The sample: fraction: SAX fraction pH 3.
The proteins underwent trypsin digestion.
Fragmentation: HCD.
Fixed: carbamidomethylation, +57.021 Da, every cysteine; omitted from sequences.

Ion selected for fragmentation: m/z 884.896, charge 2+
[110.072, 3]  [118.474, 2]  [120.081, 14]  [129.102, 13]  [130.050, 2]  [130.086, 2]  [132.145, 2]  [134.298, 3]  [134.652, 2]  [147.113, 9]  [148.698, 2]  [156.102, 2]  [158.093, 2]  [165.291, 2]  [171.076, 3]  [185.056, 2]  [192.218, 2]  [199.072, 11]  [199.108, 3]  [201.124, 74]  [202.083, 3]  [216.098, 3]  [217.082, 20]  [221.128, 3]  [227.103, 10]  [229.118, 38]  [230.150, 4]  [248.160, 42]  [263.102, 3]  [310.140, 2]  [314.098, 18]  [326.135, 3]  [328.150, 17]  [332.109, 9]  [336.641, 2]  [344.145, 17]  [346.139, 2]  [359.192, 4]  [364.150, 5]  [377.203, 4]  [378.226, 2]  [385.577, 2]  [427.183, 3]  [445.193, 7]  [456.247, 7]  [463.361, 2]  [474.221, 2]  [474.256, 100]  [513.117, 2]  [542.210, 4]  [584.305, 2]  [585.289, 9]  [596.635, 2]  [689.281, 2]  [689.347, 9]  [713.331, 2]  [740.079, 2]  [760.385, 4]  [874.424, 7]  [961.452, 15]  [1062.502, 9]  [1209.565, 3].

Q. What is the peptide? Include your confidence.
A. DLDTDFTSNASQPETK, probability 0.99

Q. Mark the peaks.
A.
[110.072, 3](none)  [118.474, 2](none)  [120.081, 14](imm F)  [129.102, 13](y1-H2O)  [130.050, 2](none)  [130.086, 2](y1-NH3)  [132.145, 2](none)  [134.298, 3](none)  [134.652, 2](none)  [147.113, 9](y1)  [148.698, 2](none)  [156.102, 2](none)  [158.093, 2](none)  [165.291, 2](none)  [171.076, 3](none)  [185.056, 2](none)  [192.218, 2](none)  [199.072, 11](internal-DT-H2O)  [199.108, 3](internal-PE-CO)  [201.124, 74](a2)  [202.083, 3](internal-SN)  [216.098, 3](internal-SQ)  [217.082, 20](internal-DT)  [221.128, 3](none)  [227.103, 10](internal-PE)  [229.118, 38](b2)  [230.150, 4](y2-H2O)  [248.160, 42](y2)  [263.102, 3](internal-DF)  [310.140, 2](internal-PET-H2O)  [314.098, 18](internal-DTD-H2O)  [326.135, 3](b3-H2O)  [328.150, 17](internal-PET)  [332.109, 9](internal-DTD)  [336.641, 2](none)  [344.145, 17](b3)  [346.139, 2](internal-TDF-H2O)  [359.192, 4](y3-H2O)  [364.150, 5](internal-TDF)  [377.203, 4](y3)  [378.226, 2](none)  [385.577, 2](none)  [427.183, 3](b4-H2O)  [445.193, 7](b4)  [456.247, 7](y4-H2O)  [463.361, 2](none)  [474.221, 2](none)  [474.256, 100](y4)  [513.117, 2](none)  [542.210, 4](b5-H2O)  [584.305, 2](y5-H2O)  [585.289, 9](y5-NH3)  [596.635, 2](none)  [689.281, 2](b6-H2O)  [689.347, 9](y6)  [713.331, 2](y13(2+))  [740.079, 2](none)  [760.385, 4](y7)  [874.424, 7](y8)  [961.452, 15](y9)  [1062.502, 9](y10)  [1209.565, 3](y11).

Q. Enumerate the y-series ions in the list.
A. y1, y2, y3, y4, y6, y7, y8, y9, y10, y11 and y13.

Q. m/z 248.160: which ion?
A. Peak at m/z 248.160, assigned y2: the last 2 residues (TK), charge 1+.